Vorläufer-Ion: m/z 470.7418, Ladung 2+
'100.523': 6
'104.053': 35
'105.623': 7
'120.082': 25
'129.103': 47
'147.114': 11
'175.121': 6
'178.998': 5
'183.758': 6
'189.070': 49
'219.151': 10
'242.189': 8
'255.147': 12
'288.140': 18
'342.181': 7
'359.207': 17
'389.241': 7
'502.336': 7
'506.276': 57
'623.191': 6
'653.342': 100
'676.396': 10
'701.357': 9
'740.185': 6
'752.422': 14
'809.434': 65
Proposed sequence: MGVFFSPR - 0.99
Molecular formula: C44H65N11O10S
Precursor error: +5.7 ppm
Share of listed intensity explained: 73%
Cleavages seen: 6 of 7
Source protein: Copper amine oxidase N-terminal domain-containing protein (SAMN02745219_01476, A0A1M6FI47)
Position in protein: 499-506
Residues the ladder does not order: S6-P7
Ion assignments: y1 at 175.121 | y3 at 359.207 | y4 at 506.276 | y5 at 653.342 | y6 at 752.422 | y7 at 809.434 | b2 at 189.070 | b3 at 288.140 | y2-NH3 at 255.147 | y3-NH3 at 342.181 | imm. M at 104.053 | imm. F at 120.082

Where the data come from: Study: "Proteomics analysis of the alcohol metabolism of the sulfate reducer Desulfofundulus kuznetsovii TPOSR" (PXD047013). This sample is of Desulfofundulus sp. TPOSR origin. Experimental condition: strain: TPOSR (DSM 110707); genome: GCF_011393055.1; material: cells; treatment: lactate (20 mM) as electron donor; time: mid-exponential phase. The protease used was trypsin. The instrument in this experiment was Orbitrap Exploris 480; ions were fragmented by HCD.